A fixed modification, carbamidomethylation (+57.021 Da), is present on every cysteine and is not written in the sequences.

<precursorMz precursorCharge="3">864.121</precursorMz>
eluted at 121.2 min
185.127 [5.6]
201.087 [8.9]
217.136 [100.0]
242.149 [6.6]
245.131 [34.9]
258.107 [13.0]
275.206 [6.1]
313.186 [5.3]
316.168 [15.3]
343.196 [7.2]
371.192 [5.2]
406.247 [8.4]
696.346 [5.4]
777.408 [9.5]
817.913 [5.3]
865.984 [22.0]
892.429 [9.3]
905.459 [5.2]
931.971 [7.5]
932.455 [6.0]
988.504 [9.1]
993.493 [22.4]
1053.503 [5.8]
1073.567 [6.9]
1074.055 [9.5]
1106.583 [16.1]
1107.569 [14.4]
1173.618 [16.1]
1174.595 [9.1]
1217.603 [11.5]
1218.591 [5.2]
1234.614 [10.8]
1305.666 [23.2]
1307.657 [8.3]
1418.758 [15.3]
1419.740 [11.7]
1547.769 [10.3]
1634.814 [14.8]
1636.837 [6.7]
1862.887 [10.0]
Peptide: MIAEGILDLSELAQLTDEEIMKK (very likely, 90%)
Mods: none
Formula: C112H192N26O39S2
Theoretical neutral mass: 2589.3281 Da
Share of listed intensity explained: 77%
Cleavages seen: 16 of 22
Protein match: DNA-3-methyladenine glycosylase II (BATR1942_01615, A0ABM5LU09)
Location: 233-255
Organism: Bacillus atrophaeus
Order not fixed by the main ion series: M1-I2, G5-I6, D8-L9, E18-I20
Peak assignments: internal-IA (185.13), internal-AE (201.09), a2 (217.14), internal-QL (242.15), b2 (245.13), internal-AEG (258.11), y2 (275.21), internal-LAQ (313.19), b3 (316.17), internal-QLT (343.20), internal-IAEG (371.19), y3 (406.25), y6 (777.41), y14(2+) (817.91), y7 (892.43), y16(2+) (931.97), y17(2+) (988.50), y8 (993.49), y19(2+) (1073.57), y9 (1106.58), y21(2+) (1173.62), y10-NH3 (1217.60), y10 (1234.61), y11 (1305.67), y12 (1418.76), y13 (1547.77), y14 (1634.81)

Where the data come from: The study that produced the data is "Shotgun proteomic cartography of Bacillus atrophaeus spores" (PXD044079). Species of origin: Bacillus atrophaeus ATCC 9372. Conditions of this sample: strain: ATCC 9372; material: spores; extract: SDS-PAGE single band, trypsin digest. Proteolysis: trypsin. Acquisition instrument: Q Exactive HF.